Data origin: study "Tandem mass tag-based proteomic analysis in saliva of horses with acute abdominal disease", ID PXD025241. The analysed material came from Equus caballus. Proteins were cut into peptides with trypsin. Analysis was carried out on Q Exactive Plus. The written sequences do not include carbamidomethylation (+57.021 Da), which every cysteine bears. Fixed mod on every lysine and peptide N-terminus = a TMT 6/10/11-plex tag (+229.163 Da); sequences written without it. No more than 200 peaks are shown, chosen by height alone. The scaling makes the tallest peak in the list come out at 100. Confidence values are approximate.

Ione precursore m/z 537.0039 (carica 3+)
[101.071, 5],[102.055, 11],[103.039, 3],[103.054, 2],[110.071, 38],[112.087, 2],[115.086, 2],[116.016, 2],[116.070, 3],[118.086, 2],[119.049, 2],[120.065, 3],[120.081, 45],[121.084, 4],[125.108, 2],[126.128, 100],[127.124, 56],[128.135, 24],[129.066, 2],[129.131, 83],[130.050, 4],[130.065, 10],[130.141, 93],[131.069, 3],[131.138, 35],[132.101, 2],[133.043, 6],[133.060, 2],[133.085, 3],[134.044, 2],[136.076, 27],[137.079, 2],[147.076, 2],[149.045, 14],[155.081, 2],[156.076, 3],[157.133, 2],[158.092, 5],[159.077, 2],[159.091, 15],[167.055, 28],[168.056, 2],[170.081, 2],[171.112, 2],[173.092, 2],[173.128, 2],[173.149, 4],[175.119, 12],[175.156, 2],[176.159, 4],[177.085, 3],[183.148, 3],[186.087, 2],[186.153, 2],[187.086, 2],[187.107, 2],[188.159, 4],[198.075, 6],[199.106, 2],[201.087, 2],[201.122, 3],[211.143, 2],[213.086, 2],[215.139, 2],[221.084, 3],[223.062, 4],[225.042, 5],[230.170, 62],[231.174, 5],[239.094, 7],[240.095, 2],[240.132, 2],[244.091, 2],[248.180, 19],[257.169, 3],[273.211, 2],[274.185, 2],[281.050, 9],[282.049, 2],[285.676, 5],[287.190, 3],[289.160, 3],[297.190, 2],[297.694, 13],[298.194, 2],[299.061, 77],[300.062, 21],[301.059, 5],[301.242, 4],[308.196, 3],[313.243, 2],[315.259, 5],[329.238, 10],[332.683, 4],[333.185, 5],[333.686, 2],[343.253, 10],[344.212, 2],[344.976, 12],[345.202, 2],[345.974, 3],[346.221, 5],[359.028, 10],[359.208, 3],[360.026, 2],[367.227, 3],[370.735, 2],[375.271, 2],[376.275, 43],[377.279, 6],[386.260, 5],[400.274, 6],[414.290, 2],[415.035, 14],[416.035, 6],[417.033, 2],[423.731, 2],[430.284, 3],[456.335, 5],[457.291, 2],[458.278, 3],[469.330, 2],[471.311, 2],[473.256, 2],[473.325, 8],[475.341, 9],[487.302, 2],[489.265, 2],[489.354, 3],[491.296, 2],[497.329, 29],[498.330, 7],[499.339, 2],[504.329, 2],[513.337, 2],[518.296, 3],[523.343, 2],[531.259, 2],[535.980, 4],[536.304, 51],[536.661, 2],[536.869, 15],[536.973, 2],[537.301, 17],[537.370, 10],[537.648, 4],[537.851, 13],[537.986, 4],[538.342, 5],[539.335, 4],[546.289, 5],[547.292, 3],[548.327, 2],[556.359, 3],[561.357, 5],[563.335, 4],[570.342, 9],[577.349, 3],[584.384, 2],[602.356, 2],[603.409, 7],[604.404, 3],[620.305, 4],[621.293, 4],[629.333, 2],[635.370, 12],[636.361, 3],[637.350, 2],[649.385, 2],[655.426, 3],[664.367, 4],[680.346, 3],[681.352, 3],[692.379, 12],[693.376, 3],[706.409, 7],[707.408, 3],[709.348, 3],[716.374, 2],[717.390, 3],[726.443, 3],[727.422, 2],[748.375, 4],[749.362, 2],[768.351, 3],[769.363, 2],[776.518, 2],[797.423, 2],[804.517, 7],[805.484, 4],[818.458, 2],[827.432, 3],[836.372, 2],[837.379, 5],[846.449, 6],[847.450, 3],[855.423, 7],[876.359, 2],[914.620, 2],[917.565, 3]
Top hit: VPAPPLVACVK
Reliability: 0.90
Other possibilities: nothing close
Intensity explained: 39% | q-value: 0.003 | Observed mass: 1607.990 Da | Peptide ends: one end was not made by the enzyme | Order taken from the database: P2-A3, P4-L6
Identified fragments: 126.128 tag reporter, 130.141 tag reporter, 129.131 tag reporter, 230.170 tag ion, 127.124 tag reporter, 376.275 y1, 131.138 tag reporter, 497.329 b3, 128.135 tag reporter, 635.370 y3, 329.238 b1, 475.341 y2, 498.330 b3 13C, 706.409 y4, 804.517 b6, 377.279 y1 13C, 133.043 imm C(cam), 231.174 tag ion 13C, 805.484 y5, 301.242 a1, 707.408 y4 13C, 776.518 a6, 469.330 a3, 548.327 y8-NH3++